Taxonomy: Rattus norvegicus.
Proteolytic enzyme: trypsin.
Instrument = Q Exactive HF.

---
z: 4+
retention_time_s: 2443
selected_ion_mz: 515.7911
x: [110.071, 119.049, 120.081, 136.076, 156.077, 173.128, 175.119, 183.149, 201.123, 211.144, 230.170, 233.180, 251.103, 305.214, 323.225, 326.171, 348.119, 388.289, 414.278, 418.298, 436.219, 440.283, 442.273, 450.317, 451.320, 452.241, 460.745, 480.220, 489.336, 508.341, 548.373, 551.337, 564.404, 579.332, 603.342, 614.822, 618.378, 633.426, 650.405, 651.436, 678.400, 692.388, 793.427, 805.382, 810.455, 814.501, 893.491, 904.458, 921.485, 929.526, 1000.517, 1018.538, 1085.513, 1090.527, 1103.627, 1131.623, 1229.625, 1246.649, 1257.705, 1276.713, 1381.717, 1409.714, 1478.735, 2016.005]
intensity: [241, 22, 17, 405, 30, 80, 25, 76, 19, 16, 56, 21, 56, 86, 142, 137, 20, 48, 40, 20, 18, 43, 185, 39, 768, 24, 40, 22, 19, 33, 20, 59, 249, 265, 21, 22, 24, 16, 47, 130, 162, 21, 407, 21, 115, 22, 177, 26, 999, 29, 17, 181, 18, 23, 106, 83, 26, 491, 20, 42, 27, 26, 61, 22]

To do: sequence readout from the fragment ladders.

Given a precursor m/z of 515.7911 and a charge of 4+, the neutral mass equals 2059.135 Da.

From a start of water plus a proton (19.018), the y ions read from the C-terminal end:
y1 451.320: +432.302 = K(+304.21)
y2 564.404: +113.084 = L/I
y3 651.436: +87.032 = S
y4 814.501: +163.065 = Y
y5 929.526: +115.025 = D
Mass difference, last y ion to MH+: 1130.62 = unidentified residues

b ladder, read from the N-terminal end, beginning with a proton (1.007):
b1 442.273: +441.266 = H with the terminal +304.21
b2 579.332: +137.059 = H
b3 678.400: +99.068 = V
b4 793.427: +115.027 = D
b5 921.485: +128.058 = Q
b6 1018.538: +97.053 = P
b7 1131.623: +113.085 = L/I
b8 1246.649: +115.026 = D
b9 1409.714: +163.065 = Y
Beyond the last b ion, up to the whole peptide (MH+, less water): 632.42 = unidentified residues

The match is (tmtpro)-HHVDQPIDYSLK(tmtpro) (calculated mass 2059.135 Da). Telling L from I takes more than these masses.

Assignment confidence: 99%
Annotation: 921.485 = b5+, 451.320 = y1+, 1246.649 = b8+, 793.427 = b4+, 136.076 = imm Y, 579.332 = b2+, 564.404 = y2+, 110.071 = imm H, 442.273 = b1+, 1018.538 = b6+, 893.491 = a5+, 678.400 = b3+, 326.171 = int PID, 651.436 = y3+, 1103.627 = a7+, 305.214 = whole tag, 1131.623 = b7+, 173.128 = int SL-CO, 183.149 = int PI-CO, 1478.735 = b10-H2O+, 551.337 = a2+, 251.103 = int YS, 650.405 = a3+, 414.278 = a1+, 929.526 = y5+, 1381.717 = a9+, 904.458 = b5-NH3+, 1409.714 = b9+, 1229.625 = b8-NH3+, 452.241 = b5-H2O++, 480.220 = int HVDQ, 814.501 = y4+, 614.822 = b8-H2O++, 201.123 = int SL, 211.144 = int PI, 633.426 = y3-H2O+